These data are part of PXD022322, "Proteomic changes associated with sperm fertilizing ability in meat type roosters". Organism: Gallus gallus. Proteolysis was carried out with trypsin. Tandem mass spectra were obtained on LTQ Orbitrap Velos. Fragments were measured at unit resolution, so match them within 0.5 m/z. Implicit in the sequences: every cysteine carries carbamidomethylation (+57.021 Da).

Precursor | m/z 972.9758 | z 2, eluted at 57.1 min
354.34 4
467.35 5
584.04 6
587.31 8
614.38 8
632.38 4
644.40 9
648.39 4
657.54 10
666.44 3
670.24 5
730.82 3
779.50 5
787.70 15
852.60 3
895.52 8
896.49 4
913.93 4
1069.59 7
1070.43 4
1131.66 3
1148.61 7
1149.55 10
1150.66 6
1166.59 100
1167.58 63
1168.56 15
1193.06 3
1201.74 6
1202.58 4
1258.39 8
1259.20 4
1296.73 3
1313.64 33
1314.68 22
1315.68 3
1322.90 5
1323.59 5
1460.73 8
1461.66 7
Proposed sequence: ELELFFPSSGGHGPANSAK - 0.90
Modified residues: none; Explained intensity: 84%; Bonds covered: 8 of 18; Protein match: Nucleoside diphosphate kinase homolog 7 (NME7, A0A8V0XQQ4); Residues: 217-235; Observed mass: 1943.937 Da
Marked peaks: b_3-H2O = 354.34; b_4-H2O = 467.35; y_13++ = 584.04; y_6 = 587.31; b_5-H2O = 614.38; b_5 = 632.38; y_7 = 644.40; y_14-H2O++ = 648.39; y_14++ = 657.54; y_15++ = 730.82; b_6 = 779.50; y_16++ = 787.70; y_10 = 895.52; y_10 13C = 896.49; y_12 = 1069.59; y_12 13C = 1070.43; y_13-H2O = 1148.61; y_13-NH3 = 1149.55; y_13-NH3 13C = 1150.66; y_13 = 1166.59; y_13 13C = 1167.58; y_14-NH3 = 1296.73; y_14 = 1313.64; y_14 13C = 1314.68; y_15 = 1460.73; y_15 13C = 1461.66